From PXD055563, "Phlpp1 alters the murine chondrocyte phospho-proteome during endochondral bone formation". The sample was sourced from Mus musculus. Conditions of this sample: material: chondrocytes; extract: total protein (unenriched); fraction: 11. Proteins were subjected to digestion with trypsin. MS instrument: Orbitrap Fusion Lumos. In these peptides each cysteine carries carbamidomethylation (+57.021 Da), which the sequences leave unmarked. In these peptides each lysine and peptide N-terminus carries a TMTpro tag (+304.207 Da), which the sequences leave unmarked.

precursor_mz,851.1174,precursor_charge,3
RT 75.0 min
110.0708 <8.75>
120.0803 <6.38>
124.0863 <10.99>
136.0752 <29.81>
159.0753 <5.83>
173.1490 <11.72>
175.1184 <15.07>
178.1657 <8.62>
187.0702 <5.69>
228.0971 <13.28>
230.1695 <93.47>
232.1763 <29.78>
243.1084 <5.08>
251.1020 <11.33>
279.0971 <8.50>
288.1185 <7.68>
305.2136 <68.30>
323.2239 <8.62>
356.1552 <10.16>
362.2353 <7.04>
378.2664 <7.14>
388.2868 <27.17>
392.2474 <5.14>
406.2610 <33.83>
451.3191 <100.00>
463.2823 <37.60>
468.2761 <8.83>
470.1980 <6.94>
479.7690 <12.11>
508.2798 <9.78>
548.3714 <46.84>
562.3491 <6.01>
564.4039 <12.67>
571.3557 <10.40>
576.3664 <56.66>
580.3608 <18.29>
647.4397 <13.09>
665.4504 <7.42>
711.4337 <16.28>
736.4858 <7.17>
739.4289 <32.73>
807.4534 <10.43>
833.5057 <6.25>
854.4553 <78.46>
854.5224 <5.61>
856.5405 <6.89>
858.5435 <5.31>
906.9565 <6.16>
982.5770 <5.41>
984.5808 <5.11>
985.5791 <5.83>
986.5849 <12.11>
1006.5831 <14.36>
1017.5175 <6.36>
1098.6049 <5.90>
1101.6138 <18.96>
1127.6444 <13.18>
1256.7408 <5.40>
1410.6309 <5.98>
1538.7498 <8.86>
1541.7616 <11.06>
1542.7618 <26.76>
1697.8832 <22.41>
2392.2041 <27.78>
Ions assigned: 136.0752 (Imm-Y); 251.1020 (YN[Deamidated]-28 internal); 279.0971 (YN[Deamidated] internal); 305.2136 (whole tag); 378.2664 (a1); 406.2610 (b1); 451.3191 (y1); 463.2823 (b2); 548.3714 (a3); 562.3491 (y2-18); 571.3557 (y4^2+); 576.3664 (b3); 580.3608 (y2); 711.4337 (a4); 739.4289 (b4); 854.4553 (b5); 906.9565 (y9^2+); 1017.5175 (b6); 1256.7408 (y5); 1410.6309 (b9); 1697.8832 (y8)
Leading candidate: TGLYN[Deamidated]YYDDEKEK
P(correct): 99%
Other possibilities: n/a
Molecular formula: C97[13C]21H178N18[15N]6O37
Calculated mass: 2550.3311 Da
Precursor error: -0.3 ppm
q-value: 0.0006
Protein: Serpin H1 (Serpinh1, P19324)
Position in protein: 239-251
Species: Mus musculus
Precursor neutral mass: 2550.330 Da